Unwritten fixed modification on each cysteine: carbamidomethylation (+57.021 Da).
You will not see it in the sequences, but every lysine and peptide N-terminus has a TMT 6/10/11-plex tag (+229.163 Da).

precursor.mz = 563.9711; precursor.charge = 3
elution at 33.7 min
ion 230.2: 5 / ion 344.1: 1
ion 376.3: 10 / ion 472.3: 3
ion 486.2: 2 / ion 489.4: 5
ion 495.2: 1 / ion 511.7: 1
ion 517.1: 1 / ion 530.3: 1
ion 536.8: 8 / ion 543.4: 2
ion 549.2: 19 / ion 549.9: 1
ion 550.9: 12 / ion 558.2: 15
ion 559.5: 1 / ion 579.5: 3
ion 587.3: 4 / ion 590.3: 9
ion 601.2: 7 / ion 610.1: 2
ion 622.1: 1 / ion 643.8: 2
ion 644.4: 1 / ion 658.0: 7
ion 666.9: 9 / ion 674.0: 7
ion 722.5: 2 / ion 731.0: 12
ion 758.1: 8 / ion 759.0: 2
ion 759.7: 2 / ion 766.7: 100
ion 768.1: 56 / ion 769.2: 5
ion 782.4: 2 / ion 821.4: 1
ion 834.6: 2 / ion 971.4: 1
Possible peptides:
- NWQYQETIK with a sodium ion in place of a proton (+21.982 Da) (unlocalised) - about even, 40%
- something else - about even, 60%
Precursor neutral mass: 1688.891 Da
Explained peaks: 558.2 precursor-H2O 3+, 550.9 b6 2+, 376.3 y1, 590.3 y3, 601.2 b7 2+, 674.0 y8 2+, 658.0 b8 2+, 489.4 y2, 472.3 y2-NH3, 821.4 b4

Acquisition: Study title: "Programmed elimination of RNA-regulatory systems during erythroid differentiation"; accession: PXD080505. The study covers Homo sapiens and Mus musculus. Recorded for this sample: material: sorted blood reticulocytes; method: TMT multiplexed, SPS-MS3 with FAIMS; fraction: BPRP fraction 08. Cleaved with trypsin. Which fragmentation method? CID. Fragments were measured at unit resolution, so match them within 0.5 m/z.